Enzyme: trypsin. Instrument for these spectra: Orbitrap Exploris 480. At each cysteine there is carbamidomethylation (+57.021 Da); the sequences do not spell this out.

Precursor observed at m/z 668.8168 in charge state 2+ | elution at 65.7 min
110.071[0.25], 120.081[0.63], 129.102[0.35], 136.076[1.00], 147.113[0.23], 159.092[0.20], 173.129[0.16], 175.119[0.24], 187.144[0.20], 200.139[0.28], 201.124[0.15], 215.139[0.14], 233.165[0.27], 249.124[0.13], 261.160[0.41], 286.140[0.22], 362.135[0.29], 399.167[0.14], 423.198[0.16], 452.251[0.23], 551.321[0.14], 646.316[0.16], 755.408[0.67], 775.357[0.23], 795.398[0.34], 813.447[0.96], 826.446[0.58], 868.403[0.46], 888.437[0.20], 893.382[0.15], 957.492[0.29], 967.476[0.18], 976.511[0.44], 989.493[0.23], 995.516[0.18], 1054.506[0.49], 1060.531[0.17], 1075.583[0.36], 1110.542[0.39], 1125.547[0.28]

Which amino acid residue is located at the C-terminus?
Lysine [K].

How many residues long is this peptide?
Peptide length = 12 residues.

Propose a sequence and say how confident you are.
DTYMAGFVGFTK - confident, 99%

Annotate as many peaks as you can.
120.081 [Imm-F], 129.102 [y1-H2O], 136.076 [Imm-Y], 147.113 [y1], 362.135 [b3-H2O], 452.251 [y4], 551.321 [y5], 755.408 [y7], 826.446 [y8], 957.492 [y9]